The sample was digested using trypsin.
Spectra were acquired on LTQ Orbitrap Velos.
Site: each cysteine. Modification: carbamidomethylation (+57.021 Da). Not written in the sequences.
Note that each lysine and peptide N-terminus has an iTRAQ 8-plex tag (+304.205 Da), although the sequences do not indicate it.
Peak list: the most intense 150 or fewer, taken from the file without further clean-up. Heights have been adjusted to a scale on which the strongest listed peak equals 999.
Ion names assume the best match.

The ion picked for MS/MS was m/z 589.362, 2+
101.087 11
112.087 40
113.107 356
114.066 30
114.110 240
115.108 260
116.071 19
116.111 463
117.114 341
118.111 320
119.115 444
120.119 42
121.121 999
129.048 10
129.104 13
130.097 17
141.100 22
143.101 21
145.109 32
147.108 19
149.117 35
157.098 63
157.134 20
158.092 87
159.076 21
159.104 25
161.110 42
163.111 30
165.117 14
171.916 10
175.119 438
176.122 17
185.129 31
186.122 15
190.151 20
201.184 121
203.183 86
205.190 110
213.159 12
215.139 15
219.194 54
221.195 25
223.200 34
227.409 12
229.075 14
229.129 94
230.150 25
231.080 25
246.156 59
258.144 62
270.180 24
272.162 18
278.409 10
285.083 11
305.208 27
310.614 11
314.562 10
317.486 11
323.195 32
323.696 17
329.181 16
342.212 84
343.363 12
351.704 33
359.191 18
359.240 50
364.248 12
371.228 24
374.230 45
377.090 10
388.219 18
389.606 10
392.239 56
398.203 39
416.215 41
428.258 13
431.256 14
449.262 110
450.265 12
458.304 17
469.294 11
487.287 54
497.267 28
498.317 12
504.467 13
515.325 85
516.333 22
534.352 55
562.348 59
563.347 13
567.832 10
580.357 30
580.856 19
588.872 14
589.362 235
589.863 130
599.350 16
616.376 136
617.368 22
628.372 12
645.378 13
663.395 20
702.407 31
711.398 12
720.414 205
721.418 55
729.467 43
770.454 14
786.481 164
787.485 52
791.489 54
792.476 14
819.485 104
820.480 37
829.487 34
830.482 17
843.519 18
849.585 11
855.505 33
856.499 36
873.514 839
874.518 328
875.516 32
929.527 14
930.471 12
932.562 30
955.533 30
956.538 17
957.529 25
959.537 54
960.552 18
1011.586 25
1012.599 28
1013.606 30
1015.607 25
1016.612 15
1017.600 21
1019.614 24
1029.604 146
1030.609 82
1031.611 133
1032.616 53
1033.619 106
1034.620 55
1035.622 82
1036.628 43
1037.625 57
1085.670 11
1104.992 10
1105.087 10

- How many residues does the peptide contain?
  It has 9 residues.

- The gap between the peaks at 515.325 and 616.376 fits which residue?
  The two peaks differ by 101.051; this matches threonine (T), residue mass 101.048.

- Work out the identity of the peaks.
  112.087 imm. R-NH3, 113.107 reporter ion, 114.110 reporter ion, 115.108 reporter ion, 116.111 reporter ion, 117.114 reporter ion, 118.111 reporter ion, 119.115 reporter ion, 120.119 reporter ion, 121.121 reporter ion, 158.092 y1-NH3, 175.119 y1, 176.122 y1 iso1, 229.129 y2-NH3, 246.156 y2, 258.144 int. TGV, 270.180 int. GVL, 272.162 int. GIT, 329.181 int. GITG, 342.212 y3-NH3, 359.240 y3, 364.248 a1, 371.228 int. ITGV, 392.239 b1, 431.256 b2-H2O, 449.262 b2, 450.265 b2 iso1, 458.304 y4, 515.325 y5, 516.333 y5 iso1, 534.352 a3, 562.348 b3, 563.347 b3 iso1, 580.357 parent-H2O²⁺, 580.856 parent-H2O²⁺ iso1, 589.362 parent²⁺, 589.863 parent²⁺ iso1, 599.350 y6-NH3, 616.376 y6, 645.378 b4-H2O, 663.395 b4, 702.407 b5-H2O, 720.414 b5, 721.418 b5 iso1, 729.467 y7, 786.481 y8, 787.485 y8 iso1, 791.489 a6, 819.485 b6, 932.562 b7

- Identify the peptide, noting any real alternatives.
  SGITGVLAR
How sure: 0.99

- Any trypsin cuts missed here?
  No missed sites.

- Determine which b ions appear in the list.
  b1, b2, b3, b4, b5, b6 and b7.

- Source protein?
  phosphopyruvate hydratase (PHATRDRAFT_56468, B7GEF2), residues 48 to 56.

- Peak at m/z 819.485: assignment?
  Peak at m/z 819.485, assigned b6: the first 6 residues (SGITGV), charge 1+.